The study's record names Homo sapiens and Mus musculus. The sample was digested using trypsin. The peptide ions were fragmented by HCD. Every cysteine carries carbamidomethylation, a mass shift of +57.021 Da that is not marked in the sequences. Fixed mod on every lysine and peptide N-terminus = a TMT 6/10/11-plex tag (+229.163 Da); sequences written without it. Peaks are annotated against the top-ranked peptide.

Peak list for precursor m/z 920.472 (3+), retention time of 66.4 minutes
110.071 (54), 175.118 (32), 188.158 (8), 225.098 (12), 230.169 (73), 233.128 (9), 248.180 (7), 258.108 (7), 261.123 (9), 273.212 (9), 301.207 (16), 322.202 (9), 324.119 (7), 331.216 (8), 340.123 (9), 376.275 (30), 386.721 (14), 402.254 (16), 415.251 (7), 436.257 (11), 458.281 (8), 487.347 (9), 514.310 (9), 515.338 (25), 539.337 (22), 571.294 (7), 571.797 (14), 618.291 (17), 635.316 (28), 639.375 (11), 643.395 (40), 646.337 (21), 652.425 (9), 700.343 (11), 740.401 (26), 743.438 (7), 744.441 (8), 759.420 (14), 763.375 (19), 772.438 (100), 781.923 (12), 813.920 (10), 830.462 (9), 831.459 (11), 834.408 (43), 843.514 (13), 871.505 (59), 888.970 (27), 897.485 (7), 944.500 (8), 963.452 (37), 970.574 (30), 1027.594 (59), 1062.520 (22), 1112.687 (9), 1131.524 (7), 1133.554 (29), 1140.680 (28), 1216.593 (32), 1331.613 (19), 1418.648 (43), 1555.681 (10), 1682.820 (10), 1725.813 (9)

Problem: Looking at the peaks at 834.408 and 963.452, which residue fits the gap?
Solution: Peak-to-peak difference 129.044; matches glutamate (E), residue mass 129.043.

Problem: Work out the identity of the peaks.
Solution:
175.118 → y1 +R
635.316 → y5
763.375 → y7 +GA
834.408 → y8 +A
963.452 → y9 +E
1062.520 → y10 +V
1133.554 → y11 +A
301.207 → b1 +A
402.254 → b2 +T
515.338 → b3 +L
643.395 → b4 +Q
772.438 → b5 +E
871.505 → b6 +V
970.574 → b7 +V
1027.594 → b8 +G
1140.680 → b9 +L
639.375 → b10^2+ +H
740.401 → b12^2+ +SD
813.920 → b13^2+ +M(+15.99)
261.123 → y4-NH3^2+
618.291 → y5-NH3
1216.593 → y12-CH4SO
1331.613 → y13-CH4SO
1418.648 → y14-CH4SO
1725.813 → y17-CH4SO
273.212 → a1
487.347 → a3
744.441 → a5
843.514 → a6
1112.687 → a9
225.098 → internal HS
258.108 → internal QE
340.123 → internal HSD
110.071 → imm H
230.169 → whole tag

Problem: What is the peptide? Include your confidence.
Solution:
#1 ATLQEVVGLHSDM(+15.99)AVEAGAPYAER (fairly confident)

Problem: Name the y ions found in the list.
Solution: y1, y5, y7, y8, y9, y10 and y11.